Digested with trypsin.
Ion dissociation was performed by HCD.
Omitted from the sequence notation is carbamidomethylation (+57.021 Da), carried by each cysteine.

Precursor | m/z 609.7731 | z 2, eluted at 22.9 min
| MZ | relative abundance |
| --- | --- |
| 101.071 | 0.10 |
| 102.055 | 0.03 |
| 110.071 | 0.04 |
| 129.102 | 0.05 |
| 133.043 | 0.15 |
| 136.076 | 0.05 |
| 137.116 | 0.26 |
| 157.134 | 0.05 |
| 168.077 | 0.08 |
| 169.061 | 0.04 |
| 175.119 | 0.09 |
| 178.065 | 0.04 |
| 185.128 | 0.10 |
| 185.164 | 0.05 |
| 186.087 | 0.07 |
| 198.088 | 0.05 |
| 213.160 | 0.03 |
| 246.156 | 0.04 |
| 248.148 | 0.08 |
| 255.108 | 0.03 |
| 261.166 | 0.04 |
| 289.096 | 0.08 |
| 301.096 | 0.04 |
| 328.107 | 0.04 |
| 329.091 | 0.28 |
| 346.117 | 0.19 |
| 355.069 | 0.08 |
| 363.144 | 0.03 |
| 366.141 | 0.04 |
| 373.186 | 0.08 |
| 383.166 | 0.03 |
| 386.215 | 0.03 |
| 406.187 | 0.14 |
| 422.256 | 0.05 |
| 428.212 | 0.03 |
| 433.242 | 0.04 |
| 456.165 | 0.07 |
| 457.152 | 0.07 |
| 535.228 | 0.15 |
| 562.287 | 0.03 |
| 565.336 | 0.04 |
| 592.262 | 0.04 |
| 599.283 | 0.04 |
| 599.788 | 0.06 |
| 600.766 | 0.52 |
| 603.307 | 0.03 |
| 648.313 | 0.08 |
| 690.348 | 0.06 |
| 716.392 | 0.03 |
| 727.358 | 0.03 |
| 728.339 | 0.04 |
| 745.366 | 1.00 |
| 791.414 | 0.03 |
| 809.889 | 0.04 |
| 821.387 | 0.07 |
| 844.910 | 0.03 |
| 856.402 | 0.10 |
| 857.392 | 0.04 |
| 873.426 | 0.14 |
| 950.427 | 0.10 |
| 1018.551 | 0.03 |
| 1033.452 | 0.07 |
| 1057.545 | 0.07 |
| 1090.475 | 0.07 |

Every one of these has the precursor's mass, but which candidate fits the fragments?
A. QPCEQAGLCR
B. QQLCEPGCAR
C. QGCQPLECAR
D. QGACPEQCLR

The peptide is QGCQPLECAR (C). Series b and y, matched ions: 2 for A, 4 for B, 12 for C and 4 for D.

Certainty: near certain, 99%
Peak labels:
101.071: a_1
102.055: Imm-E
133.043: Imm-C(cam)
168.077: b_2-H2O
169.061: b_2-NH3
175.119: y_1
186.087: b_2
246.156: y_2
289.096: internal CQ
328.107: b_3-H2O
329.091: b_3-NH3
346.117: b_3
373.186: y_6^2
406.187: y_3
428.212: y_7-H2O^2
456.165: b_4-H2O
457.152: b_4-NH3
535.228: y_4
600.766: prec-H2O^2
648.313: y_5
727.358: y_6-H2O
728.339: y_6-NH3
745.366: y_6
856.402: y_7-NH3
873.426: y_7
1033.452: y_8
1090.475: y_9